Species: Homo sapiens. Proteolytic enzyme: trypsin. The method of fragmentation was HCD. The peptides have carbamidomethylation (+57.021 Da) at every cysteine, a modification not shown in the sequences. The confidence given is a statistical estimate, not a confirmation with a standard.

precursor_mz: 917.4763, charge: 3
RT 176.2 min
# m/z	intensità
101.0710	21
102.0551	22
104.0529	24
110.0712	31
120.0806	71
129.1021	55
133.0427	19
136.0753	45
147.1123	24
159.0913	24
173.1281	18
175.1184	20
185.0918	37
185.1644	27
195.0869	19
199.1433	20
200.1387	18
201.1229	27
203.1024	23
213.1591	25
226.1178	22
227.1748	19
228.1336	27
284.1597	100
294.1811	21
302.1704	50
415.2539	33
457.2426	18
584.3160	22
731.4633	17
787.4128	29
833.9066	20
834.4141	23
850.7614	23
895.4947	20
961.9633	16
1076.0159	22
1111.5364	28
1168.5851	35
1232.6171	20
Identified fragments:
m/z 147.1123: y1
m/z 294.1811: y2
m/z 457.2426: y3
m/z 1232.6171: y9
m/z 961.9633: y15^2+
m/z 1076.0159: y17^2+
m/z 1111.5364: y18^2+
m/z 203.1024: b2
m/z 302.1704: b3
m/z 415.2539: b4
m/z 129.1021: y1-H2O
m/z 185.0918: b2-H2O
m/z 284.1597: b3-H2O
m/z 173.1281: int(TV-CO)
m/z 185.1644: int(VL-CO)
m/z 200.1387: int(IN-CO)
m/z 201.1229: int(TV)
m/z 213.1591: int(VL)
m/z 227.1748: int(LL)
m/z 228.1336: int(IN)
m/z 101.0710: imm Q
m/z 102.0551: imm E
m/z 120.0806: imm F
m/z 136.0753: imm Y
ID: TTVLLADINDFNTVNEIYKQYFK as its M+1 isotope - fairly high
Elemental formula: C127H193N29O39; Calculated mass: 2748.4010 Da; Intensity explained: 68%; Bond coverage: 10 of 22; Organism: Homo sapiens; Order taken from the database: D7-I8, N9-V14, N15-Q20